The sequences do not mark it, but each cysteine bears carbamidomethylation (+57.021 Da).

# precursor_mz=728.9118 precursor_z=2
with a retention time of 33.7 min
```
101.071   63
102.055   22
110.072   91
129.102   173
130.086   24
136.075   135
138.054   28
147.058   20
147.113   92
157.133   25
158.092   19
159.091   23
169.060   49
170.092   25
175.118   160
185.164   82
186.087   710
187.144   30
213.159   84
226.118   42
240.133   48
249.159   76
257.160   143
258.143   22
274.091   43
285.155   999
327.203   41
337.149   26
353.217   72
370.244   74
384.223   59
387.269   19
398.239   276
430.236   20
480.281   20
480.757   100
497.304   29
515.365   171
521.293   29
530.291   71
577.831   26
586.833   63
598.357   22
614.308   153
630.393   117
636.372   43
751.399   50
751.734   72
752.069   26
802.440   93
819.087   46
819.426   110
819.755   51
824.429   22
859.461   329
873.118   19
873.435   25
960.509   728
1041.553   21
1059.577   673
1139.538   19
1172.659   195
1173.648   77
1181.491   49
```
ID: ANVIVTGGDDKVIR (confidence 0.99)
PTMs: none; Elemental formula: C62H109N19O21; Error: +3.1 ppm; Bond coverage: 10 of 13; Species: Homo sapiens
Fragment ions: 158.09 is a2, 169.06 is b2-NH3, 175.12 is y1, 185.16 is int. VI-CO, 186.09 is b2, 213.16 is int. VI, 240.13 is int. VTG-H2O, 257.16 is a3, 258.14 is int. VTG, 285.16 is b3, 327.20 is int. NVI, 370.24 is y3-NH3, 387.27 is y3, 398.24 is b4, 430.24 is y8 2+, 480.28 is b5-NH3, 480.76 is y9 2+, 497.30 is b5, 515.37 is y4, 530.29 is y10 2+, 577.83 is y11-H2O 2+, 586.83 is y11 2+, 598.36 is b6, 630.39 is y5, 636.37 is y12 2+, 802.44 is y7, 859.46 is y8, 960.51 is y9, 1059.58 is y10, 1172.66 is y11

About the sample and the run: Taxon: Homo sapiens. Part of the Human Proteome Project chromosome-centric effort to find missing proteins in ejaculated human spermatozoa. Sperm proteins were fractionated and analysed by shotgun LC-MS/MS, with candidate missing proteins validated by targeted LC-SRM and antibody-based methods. Sample details: material: ejaculated spermatozoa. Enzyme used for proteolysis: trypsin. The experiment used HCD for fragmentation.